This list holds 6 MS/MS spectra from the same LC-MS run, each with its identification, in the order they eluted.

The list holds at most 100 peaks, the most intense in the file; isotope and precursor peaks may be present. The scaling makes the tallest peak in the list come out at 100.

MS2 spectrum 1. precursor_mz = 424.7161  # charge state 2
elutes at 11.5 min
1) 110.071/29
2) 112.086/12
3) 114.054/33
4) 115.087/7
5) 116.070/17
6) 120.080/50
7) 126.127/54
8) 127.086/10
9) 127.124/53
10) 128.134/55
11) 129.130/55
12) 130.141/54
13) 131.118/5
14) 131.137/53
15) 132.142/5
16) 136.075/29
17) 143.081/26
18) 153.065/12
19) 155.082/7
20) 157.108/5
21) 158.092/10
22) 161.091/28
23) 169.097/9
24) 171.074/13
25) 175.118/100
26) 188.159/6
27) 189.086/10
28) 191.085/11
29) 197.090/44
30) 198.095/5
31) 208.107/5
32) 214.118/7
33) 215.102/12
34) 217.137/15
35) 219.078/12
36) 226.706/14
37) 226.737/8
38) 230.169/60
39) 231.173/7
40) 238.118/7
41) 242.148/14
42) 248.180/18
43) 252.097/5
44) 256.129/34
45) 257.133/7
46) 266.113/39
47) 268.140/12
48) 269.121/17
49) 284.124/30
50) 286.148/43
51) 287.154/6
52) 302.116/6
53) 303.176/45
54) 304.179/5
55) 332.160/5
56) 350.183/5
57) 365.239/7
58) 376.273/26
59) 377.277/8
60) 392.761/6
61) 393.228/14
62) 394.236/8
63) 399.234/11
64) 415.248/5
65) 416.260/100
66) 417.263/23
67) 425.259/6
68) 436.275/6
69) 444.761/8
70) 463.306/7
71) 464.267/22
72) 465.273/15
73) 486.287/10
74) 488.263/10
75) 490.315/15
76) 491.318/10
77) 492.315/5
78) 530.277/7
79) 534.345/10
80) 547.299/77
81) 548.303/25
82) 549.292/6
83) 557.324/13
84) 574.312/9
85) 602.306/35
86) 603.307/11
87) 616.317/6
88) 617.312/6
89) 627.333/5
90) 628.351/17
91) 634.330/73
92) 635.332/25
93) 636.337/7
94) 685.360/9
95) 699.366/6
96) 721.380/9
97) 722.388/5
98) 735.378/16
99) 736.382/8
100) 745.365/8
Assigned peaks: 112.09 [imm. R-NH3] | 114.05 [b(1)] | 126.13 [tag reporter] | 127.12 [tag reporter] | 128.13 [tag reporter] | 129.13 [tag reporter] | 130.14 [tag reporter] | 131.14 [tag reporter] | 132.14 [tag reporter iso1] | 157.11 [y(1)-H2O] | 158.09 [y(1)-NH3] | 161.09 [int TS-CO] | 171.07 [int TS-H2O] | 175.12 [y(1)] | 189.09 [int TS] | 191.09 [int SM-CO] | 197.09 [b(2)-H2O] | 198.10 [b(2)-H2O iso1] | 215.10 [b(2)] | 219.08 [int SM] | 242.15 [int IQ] | 284.12 [b(3)-H2O] | 286.15 [y(2)-NH3] | 287.15 [y(2)-NH3 iso1] | 303.18 [y(2)] | 304.18 [y(2) iso1] | 332.16 [int SMI] | 399.23 [y(3)-NH3] | 416.26 [y(3)] | 417.26 [y(3) iso1] | 530.28 [y(4)-NH3] | 547.30 [y(4)] | 548.30 [y(4) iso1] | 616.32 [y(5)-H2O] | 634.33 [y(5)] | 635.33 [y(5) iso1] | 636.34 [y(5) iso2] | 735.38 [y(6)] | 736.38 [y(6) iso1]
Candidate sequences:
* [+42.0106]-ATSMIQR - 99%
Modifications: acetylation on the N-terminus
Theoretical neutral mass: 847.4222 Da

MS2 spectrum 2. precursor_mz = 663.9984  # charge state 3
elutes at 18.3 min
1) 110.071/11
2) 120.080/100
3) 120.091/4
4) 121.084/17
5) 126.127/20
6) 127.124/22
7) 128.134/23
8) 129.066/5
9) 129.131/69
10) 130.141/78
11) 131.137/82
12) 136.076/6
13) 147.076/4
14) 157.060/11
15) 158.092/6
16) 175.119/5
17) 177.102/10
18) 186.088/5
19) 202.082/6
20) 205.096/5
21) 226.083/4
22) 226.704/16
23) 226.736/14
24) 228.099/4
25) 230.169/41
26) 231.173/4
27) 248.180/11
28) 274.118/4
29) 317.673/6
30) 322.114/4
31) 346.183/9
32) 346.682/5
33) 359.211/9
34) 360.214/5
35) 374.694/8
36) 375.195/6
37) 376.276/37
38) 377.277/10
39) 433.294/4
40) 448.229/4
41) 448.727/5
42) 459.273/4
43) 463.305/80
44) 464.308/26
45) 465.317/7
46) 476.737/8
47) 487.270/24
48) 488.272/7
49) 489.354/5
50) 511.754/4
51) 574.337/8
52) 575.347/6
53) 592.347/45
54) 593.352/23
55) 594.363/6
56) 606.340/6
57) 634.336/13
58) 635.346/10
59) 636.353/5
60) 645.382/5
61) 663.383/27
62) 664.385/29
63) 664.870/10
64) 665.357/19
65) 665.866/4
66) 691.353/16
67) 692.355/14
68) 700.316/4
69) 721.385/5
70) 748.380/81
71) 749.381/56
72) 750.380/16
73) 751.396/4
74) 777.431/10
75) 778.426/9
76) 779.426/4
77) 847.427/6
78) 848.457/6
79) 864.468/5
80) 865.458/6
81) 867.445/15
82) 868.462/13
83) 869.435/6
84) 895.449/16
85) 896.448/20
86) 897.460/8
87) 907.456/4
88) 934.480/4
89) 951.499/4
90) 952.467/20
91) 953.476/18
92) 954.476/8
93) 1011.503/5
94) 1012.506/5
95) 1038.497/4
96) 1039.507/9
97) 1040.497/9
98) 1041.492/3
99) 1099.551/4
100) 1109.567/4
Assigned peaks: 120.08 [imm. F] | 121.08 [imm. F iso1] | 126.13 [tag reporter] | 127.12 [tag reporter] | 128.13 [tag reporter] | 129.13 [tag reporter] | 130.14 [tag reporter] | 131.14 [tag reporter] | 158.09 [int NA-CO] | 177.10 [int FG-CO] | 186.09 [int NA] | 202.08 [int SN] | 205.10 [int FG] | 230.17 [tag ion] | 231.17 [tag ion iso1] | 359.21 [b(1)] | 360.21 [b(1) iso1] | 376.28 [y(1)] | 377.28 [y(1) iso1] | 459.27 [a(2)] | 463.31 [y(2)] | 464.31 [y(2) iso1] | 465.32 [y(2) iso2] | 487.27 [b(2)] | 488.27 [b(2) iso1] | 574.34 [y(3)-H2O] | 575.35 [y(3)-H2O iso1] | 592.35 [y(3)] | 593.35 [y(3) iso1] | 594.36 [y(3) iso2] | 606.34 [a(3)] | 634.34 [b(3)] | 635.35 [b(3) iso1] | 636.35 [b(3) iso2] | 645.38 [y(4)-H2O] | 691.35 [b(4)] | 692.36 [b(4) iso1] | 748.38 [b(5)] | 749.38 [b(5) iso1] | 750.38 [b(5) iso2] | 751.40 [b(5) iso3] | 777.43 [y(5)] | 778.43 [y(5) iso1] | 779.43 [y(5) iso2] | 847.43 [y(6)-NH3] | 864.47 [y(6)] | 867.45 [a(6)] | 868.46 [a(6) iso1] | 895.45 [b(6)] | 951.50 [y(7)] | 952.47 [b(7)] | 953.48 [b(7) iso1] | 954.48 [b(7) iso2] | 1011.50 [a(8)] | 1012.51 [a(8) iso1] | 1039.51 [b(8)] | 1040.50 [b(8) iso1] | 1041.49 [b(8) iso2]
Candidate sequences:
* [+229.1629]-EQFGGFGSSSNAESK[+229.1629] - 99%
Modifications: a TMT 6/10/11-plex tag on the N-terminus and a TMT 6/10/11-plex tag on K15
Theoretical neutral mass: 1988.9845 Da

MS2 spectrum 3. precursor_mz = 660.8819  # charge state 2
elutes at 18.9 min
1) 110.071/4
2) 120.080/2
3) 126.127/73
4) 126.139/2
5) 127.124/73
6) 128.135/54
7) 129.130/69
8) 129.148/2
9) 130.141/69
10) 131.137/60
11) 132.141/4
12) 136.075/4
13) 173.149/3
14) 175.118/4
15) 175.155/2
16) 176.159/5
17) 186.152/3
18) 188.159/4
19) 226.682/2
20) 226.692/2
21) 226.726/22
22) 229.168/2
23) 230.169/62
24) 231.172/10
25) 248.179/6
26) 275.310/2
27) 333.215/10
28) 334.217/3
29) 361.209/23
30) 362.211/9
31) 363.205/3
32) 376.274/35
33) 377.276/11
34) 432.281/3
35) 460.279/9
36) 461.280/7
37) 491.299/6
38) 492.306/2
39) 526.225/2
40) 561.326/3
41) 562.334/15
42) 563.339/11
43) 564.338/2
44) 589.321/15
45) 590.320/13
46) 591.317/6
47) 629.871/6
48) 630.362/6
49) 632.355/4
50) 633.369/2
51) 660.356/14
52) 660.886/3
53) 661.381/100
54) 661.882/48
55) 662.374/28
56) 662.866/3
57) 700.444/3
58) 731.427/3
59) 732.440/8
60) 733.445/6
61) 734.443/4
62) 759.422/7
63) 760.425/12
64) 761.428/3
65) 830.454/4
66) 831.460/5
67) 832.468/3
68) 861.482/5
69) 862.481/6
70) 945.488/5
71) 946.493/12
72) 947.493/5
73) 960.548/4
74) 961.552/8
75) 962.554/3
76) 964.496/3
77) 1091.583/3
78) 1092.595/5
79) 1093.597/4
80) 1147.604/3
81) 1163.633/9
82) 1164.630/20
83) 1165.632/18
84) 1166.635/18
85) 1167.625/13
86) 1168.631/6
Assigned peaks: 126.13 [tag reporter] | 127.12 [tag reporter] | 128.14 [tag reporter] | 129.13 [tag reporter] | 130.14 [tag reporter] | 131.14 [tag reporter] | 132.14 [tag reporter iso1] | 230.17 [tag ion] | 231.17 [tag ion iso1] | 333.22 [a(1)] | 334.22 [a(1) iso1] | 361.21 [b(1)] | 362.21 [b(1) iso1] | 376.27 [y(1)] | 377.28 [y(1) iso1] | 432.28 [a(2)] | 460.28 [b(2)] | 491.30 [y(2)] | 492.31 [y(2) iso1] | 561.33 [a(3)] | 562.33 [y(3)] | 563.34 [y(3) iso1] | 564.34 [y(3) iso2] | 589.32 [b(3)] | 660.89 [precursor++] | 731.43 [a(5)] | 732.44 [y(5)] | 733.45 [y(5) iso1] | 734.44 [y(5) iso2] | 759.42 [b(5)] | 830.45 [b(6)] | 861.48 [y(6)] | 945.49 [b(7)] | 960.55 [y(7)]
Candidate sequences:
* [+229.1629]-MVEAVADK[+229.1629] - 99%
Modifications: a TMT 6/10/11-plex tag on the N-terminus and a TMT 6/10/11-plex tag on K8
Theoretical neutral mass: 1319.7525 Da

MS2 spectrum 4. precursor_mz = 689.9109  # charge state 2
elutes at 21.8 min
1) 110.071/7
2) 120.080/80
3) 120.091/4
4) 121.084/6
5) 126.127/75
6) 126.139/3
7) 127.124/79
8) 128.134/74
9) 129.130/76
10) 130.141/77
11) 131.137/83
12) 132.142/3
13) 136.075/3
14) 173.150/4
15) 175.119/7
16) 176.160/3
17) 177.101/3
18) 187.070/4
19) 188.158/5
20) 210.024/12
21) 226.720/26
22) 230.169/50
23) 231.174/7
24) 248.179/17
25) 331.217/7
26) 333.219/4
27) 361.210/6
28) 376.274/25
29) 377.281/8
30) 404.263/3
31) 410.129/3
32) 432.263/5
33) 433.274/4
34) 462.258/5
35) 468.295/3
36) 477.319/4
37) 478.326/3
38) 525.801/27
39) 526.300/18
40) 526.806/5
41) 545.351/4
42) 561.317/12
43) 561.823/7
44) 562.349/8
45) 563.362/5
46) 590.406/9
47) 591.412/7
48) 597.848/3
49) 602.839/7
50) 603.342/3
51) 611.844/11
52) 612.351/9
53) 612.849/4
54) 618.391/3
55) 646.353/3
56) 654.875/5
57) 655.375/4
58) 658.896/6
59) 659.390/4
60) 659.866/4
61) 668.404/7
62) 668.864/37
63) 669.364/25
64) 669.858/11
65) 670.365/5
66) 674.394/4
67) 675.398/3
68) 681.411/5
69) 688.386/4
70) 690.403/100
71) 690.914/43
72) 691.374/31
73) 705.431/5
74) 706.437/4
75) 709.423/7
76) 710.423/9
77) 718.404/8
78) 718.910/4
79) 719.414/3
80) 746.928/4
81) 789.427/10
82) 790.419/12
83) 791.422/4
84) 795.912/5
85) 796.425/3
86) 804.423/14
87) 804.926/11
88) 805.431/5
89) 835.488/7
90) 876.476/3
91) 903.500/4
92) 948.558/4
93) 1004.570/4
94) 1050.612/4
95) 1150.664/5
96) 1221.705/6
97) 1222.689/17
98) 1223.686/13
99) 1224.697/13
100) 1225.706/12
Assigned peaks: 126.13 [tag reporter] | 127.12 [tag reporter] | 128.13 [tag reporter] | 129.13 [tag reporter] | 130.14 [tag reporter] | 131.14 [tag reporter] | 132.14 [tag reporter iso1] | 230.17 [tag ion] | 231.17 [tag ion iso1] | 331.22 [b(1)] | 376.27 [y(1)] | 377.28 [y(1) iso1] | 404.26 [a(2)] | 432.26 [b(2)] | 477.32 [y(2)] | 545.35 [b(3)] | 590.41 [y(3)] | 591.41 [y(3) iso1] | 674.39 [b(4)] | 675.40 [b(4) iso1] | 681.41 [precursor-NH3++] | 705.43 [y(4)] | 706.44 [y(4) iso1] | 789.43 [b(5)]
Candidate sequences:
* [+229.1629]-TTIEDLTK[+229.1629] - 90%
Modifications: a TMT 6/10/11-plex tag on the N-terminus and a TMT 6/10/11-plex tag on K8
Theoretical neutral mass: 1377.8121 Da

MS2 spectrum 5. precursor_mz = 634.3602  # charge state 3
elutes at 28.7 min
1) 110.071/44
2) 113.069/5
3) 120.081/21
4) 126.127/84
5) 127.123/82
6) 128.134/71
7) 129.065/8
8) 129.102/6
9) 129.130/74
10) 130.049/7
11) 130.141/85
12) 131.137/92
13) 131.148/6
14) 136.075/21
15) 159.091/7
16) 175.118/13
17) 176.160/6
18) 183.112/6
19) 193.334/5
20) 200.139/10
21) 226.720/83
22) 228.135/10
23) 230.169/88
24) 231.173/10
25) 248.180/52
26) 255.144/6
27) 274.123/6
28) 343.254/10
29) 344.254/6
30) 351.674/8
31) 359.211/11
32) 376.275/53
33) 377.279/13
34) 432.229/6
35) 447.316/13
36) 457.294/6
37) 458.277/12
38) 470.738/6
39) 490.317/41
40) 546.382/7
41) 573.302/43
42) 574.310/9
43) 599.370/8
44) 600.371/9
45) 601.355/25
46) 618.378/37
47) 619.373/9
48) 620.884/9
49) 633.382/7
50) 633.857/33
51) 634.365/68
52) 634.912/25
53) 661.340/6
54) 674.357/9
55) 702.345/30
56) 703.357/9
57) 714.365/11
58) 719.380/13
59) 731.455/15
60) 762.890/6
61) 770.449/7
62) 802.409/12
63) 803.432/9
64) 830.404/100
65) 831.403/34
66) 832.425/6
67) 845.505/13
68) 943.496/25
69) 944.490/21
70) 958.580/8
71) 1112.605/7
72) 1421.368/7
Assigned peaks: 126.13 [tag reporter] | 127.12 [tag reporter] | 128.13 [tag reporter] | 129.13 [tag reporter] | 130.14 [tag reporter] | 131.14 [tag reporter] | 131.15 [tag reporter] | 200.14 [int LN-CO] | 228.14 [int LN] | 230.17 [tag ion] | 231.17 [tag ion iso1] | 359.21 [b(1)] | 376.28 [y(1)] | 377.28 [y(1) iso1] | 458.28 [b(2)] | 490.32 [y(2)] | 573.30 [b(3)] | 574.31 [b(3) iso1] | 600.37 [y(8)++] | 601.36 [y(3)-NH3] | 618.38 [y(3)] | 619.37 [y(3) iso1] | 634.37 [precursor+++] | 674.36 [a(4)] | 702.35 [b(4)] | 703.36 [b(4) iso1] | 731.46 [y(4)] | 802.41 [a(5)] | 830.40 [b(5)] | 831.40 [b(5) iso1] | 845.51 [y(5)] | 943.50 [b(6)] | 944.49 [b(6) iso1] | 958.58 [y(6)]
Candidate sequences:
* [+229.1629]-EVDEQILNIQNK[+229.1629] - 99%
Modifications: a TMT 6/10/11-plex tag on the N-terminus and a TMT 6/10/11-plex tag on K12
Theoretical neutral mass: 1900.0671 Da

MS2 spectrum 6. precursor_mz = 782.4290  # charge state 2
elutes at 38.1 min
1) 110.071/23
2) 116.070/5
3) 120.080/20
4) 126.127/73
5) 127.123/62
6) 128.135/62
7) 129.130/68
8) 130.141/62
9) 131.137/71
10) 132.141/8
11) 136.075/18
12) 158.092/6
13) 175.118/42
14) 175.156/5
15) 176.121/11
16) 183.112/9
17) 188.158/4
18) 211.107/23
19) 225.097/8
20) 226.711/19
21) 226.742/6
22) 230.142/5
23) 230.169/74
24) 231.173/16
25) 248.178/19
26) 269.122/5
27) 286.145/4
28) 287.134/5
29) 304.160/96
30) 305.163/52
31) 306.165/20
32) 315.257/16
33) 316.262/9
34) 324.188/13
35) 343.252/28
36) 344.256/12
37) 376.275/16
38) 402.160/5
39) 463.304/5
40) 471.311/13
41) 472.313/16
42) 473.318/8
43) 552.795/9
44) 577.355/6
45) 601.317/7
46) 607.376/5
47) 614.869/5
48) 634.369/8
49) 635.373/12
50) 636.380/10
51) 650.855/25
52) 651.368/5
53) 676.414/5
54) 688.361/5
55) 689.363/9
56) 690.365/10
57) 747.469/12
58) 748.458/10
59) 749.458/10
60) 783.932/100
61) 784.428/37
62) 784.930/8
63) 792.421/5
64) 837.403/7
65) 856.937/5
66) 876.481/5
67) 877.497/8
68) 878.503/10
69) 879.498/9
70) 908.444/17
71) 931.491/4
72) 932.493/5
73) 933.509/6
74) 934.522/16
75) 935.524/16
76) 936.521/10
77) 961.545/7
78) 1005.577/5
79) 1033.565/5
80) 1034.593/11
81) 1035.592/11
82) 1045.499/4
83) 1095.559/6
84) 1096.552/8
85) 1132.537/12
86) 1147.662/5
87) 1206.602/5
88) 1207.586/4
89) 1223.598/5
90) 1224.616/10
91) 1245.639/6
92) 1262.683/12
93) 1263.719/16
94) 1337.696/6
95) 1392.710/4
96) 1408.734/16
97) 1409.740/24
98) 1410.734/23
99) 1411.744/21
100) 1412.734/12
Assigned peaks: 126.13 [tag reporter] | 127.12 [tag reporter] | 128.14 [tag reporter] | 129.13 [tag reporter] | 130.14 [tag reporter] | 131.14 [tag reporter] | 132.14 [tag reporter iso1] | 136.08 [imm. Y] | 158.09 [y(1)-NH3] | 175.12 [y(1)] | 176.12 [y(1) iso1] | 230.17 [tag ion] | 231.17 [tag ion iso1] | 286.15 [y(2)-H2O] | 287.13 [y(2)-NH3] | 304.16 [y(2)] | 315.26 [a(1)] | 343.25 [b(1)] | 344.26 [b(1) iso1] | 402.16 [y(3)-NH3] | 471.31 [b(2)] | 634.37 [b(3)] | 688.36 [y(6)] | 747.47 [b(4)] | 876.48 [b(5)] | 933.51 [b(6)]
Candidate sequences:
* [+229.1629]-LQYLEGVIDER - 99%
Modifications: a TMT 6/10/11-plex tag on the N-terminus
Theoretical neutral mass: 1562.8507 Da

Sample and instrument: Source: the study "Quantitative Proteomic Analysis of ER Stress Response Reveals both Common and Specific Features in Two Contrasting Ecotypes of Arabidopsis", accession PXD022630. Sample species: Arabidopsis thaliana. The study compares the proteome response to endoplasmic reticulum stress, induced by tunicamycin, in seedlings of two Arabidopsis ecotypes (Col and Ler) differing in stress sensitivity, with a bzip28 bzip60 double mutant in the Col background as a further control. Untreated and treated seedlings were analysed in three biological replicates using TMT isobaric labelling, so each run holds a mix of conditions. The sample: material: whole seedlings. The proteins had been digested by trypsin. For these measurements the instrument was Q Exactive and fragmentation was done by HCD.